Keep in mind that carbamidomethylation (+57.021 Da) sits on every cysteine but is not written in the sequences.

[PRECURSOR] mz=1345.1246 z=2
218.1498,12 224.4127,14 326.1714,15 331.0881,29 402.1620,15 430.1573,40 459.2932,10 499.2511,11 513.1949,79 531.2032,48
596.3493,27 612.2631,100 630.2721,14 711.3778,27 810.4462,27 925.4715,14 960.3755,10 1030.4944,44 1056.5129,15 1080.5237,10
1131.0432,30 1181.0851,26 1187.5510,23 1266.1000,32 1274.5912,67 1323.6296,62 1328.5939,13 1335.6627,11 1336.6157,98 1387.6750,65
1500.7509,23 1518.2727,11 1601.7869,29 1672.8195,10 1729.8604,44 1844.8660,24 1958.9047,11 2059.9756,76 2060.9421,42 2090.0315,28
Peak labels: [(218.1498, "y2 +AK"), (459.2932, "y4 +QI"), (596.3493, "y5 +H"), (711.3778, "y6 +D"), (810.4462, "y7 +V"), (925.4715, "y8 +D"), (1056.5129, "y9 +M"), (1187.5510, "y10 +M"), (1274.5912, "y11 +S"), (1387.6750, "y12 +L"), (1500.7509, "y13 +I"), (1601.7869, "y14 +T"), (1672.8195, "y15 +A"), (1729.8604, "y16 +G"), (1844.8660, "y17 +D"), (1958.9047, "y18 +N"), (2059.9756, "y19 +T"), (1030.4944, "y19^2"), (1266.1000, "y24^2"), (331.0881, "b3 +(carb)-DGD"), (430.1573, "b4 +V"), (531.2032, "b5 +T"), (630.2721, "b6 +V"), (513.1949, "b5-18"), (612.2631, "b6-18"), (402.1620, "a4"), (1336.6157, "prec-17^2")]
ID: (carb)-DGDVTVTNDGATILSMMDVDHQIAK
Est. probability: 0.99
Runners-up: none close
Modified residues: carbamylation on the N-terminus; Chemical formula: C110H181N31O43S2; Calculated mass: 2688.2371 Da; Share of listed intensity explained: 78%; Backbone bonds with an ion: 21 of 24; Protein match: T-complex protein 1 subunit epsilon (CCT5, P48643); Location: 65-89; Observed mass: 2688.235 Da; Order not fixed by the main ion series: G2-D3, Q22-I23, A24-K25

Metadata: Material from Homo sapiens was analysed. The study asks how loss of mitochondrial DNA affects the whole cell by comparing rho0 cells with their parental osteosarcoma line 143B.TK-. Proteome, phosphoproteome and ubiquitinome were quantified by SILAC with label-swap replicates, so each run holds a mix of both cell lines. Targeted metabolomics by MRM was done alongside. Protease: trypsin. The data were collected using HCD fragmentation.